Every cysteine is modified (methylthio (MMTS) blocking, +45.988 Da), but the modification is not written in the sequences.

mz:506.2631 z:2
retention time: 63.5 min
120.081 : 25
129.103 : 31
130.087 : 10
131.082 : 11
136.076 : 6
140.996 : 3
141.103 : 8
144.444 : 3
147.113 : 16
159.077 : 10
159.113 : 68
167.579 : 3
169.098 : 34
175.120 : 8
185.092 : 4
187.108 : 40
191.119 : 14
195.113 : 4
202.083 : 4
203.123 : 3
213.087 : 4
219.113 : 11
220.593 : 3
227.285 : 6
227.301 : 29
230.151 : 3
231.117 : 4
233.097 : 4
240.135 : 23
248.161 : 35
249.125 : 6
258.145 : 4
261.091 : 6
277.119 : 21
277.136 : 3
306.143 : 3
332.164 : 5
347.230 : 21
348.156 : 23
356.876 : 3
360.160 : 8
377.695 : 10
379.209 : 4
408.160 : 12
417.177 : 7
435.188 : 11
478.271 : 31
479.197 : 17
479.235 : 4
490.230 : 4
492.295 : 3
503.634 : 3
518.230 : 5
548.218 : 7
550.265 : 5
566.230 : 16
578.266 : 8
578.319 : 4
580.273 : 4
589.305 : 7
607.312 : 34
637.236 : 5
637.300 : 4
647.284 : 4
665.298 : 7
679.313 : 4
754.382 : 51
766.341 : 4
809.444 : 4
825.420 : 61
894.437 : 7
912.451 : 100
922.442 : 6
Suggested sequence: VSAFEMVTK [confident]
PTMs: none | Molecular formula: C45H74N10O14S | Theoretical neutral mass: 1010.5107 Da | Error: +1.0 ppm | Explained intensity: 80% | Backbone bonds with an ion: 8 of 8 | Precursor neutral mass: 1010.512 Da | Order not fixed by the main ion series: none
Annotated peaks: {"120.081": "F immonium", "129.103": "y(1)-H2O", "130.087": "y(1)-NH3", "131.082": "int. SA-CO", "147.113": "y(1)", "159.077": "int. SA", "159.113": "a(2)", "169.098": "b(2)-H2O", "187.108": "b(2)", "191.119": "int. AF-CO", "203.123": "int. MV-CO", "219.113": "int. AF", "230.151": "a(3)", "231.117": "int. MV", "233.097": "int. EM-CO", "240.135": "b(3)-H2O", "248.161": "y(2)", "249.125": "int. FE-CO", "258.145": "b(3)", "261.091": "int. EM", "277.119": "int. FE", "306.143": "int. SAF", "332.164": "int. MVT", "347.230": "y(3)", "348.156": "int. AFE", "360.160": "int. EMV", "377.695": "y(6)^2", "408.160": "int. FEM", "435.188": "int. SAFE", "478.271": "y(4)", "479.197": "int. AFEM", "589.305": "y(5)-H2O", "607.312": "y(5)", "637.300": "a(6)", "647.284": "b(6)-H2O", "665.298": "b(6)", "754.382": "y(6)", "825.420": "y(7)", "894.437": "y(8)-H2O", "912.451": "y(8)"}

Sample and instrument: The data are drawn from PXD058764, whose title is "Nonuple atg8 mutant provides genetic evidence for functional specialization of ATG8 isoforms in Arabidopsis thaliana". The sample comes from Arabidopsis thaliana. The sample: strain: Col-0; material: seedlings, 7-day-old; extract: streptavidin pull-down of biotinylated proteins, on-bead trypsin digest. Proteolysis was carried out with trypsin. For these measurements the instrument was Orbitrap Exploris 480 and fragmentation was done by HCD.